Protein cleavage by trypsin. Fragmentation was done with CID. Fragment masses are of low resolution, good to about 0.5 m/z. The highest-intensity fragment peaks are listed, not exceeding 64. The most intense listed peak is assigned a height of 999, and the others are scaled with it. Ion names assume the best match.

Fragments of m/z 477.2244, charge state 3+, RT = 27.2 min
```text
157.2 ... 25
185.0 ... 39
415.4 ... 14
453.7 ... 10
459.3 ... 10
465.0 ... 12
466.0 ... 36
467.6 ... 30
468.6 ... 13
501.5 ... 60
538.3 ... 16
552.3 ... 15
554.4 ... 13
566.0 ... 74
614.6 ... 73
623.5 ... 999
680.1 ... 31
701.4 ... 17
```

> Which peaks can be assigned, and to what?
b2 at 185.0 | y7++ at 466.0 | y8++ at 501.5 | y9++ at 566.0 | y10++ at 623.5 | y11++ at 680.1

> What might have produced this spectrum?
ALDEATKYSM(+15.99)ER
Confidence: 0.99

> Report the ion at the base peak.
It is y10++ at m/z 623.5: the last 10 residues (DEATKYSMER), charge 2+.

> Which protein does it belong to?
Medium-chain specific acyl-CoA dehydrogenase, mitochondrial (A0A8W8KTG8), residues 291 to 302.

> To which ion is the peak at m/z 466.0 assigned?
m/z 466.0 is due to y7++, that is, the last 7 residues (TKYSMER), charge 2+.

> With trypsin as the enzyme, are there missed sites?
1 (after K7).